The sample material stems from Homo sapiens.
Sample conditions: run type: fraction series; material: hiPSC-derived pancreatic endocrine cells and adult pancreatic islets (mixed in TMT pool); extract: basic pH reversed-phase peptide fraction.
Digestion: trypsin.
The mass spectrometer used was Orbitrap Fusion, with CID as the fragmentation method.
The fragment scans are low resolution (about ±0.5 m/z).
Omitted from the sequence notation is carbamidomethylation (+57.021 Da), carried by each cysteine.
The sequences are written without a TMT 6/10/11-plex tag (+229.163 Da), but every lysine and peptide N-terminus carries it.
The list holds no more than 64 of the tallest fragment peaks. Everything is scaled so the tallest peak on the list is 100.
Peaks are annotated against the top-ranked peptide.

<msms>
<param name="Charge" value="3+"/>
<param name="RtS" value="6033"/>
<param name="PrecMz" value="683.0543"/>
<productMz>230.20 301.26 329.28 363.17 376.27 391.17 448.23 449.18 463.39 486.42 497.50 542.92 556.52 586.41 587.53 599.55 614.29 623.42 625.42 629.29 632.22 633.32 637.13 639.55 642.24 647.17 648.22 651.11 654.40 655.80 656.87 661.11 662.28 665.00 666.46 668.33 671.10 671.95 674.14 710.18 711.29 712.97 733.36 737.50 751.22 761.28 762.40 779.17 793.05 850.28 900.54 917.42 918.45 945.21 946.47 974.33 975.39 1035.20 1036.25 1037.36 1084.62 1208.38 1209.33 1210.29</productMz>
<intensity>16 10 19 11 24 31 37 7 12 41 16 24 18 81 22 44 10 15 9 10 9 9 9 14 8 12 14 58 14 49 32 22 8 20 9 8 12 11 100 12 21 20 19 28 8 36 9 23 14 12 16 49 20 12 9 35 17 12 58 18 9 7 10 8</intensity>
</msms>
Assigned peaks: 376.27 -> y1 +K, 463.39 -> y2 +S, 623.42 -> y3 +C, 737.50 -> y4 +N, 850.28 -> y5 +I, 661.11 -> y9++, 486.42 -> b6++, 1084.62 -> b7 +I, 542.92 -> b7++, 599.55 -> b8++ +I, 655.80 -> b9++ +I, 712.97 -> b10++ +N, 793.05 -> b11++ +C
What it could be:
1) RIMPEDIIINCSK - 0.99
Monoisotopic mass: 2046.1371 Da; Error: +1.9 ppm; Species: Homo sapiens; Neutral mass: 2046.141 Da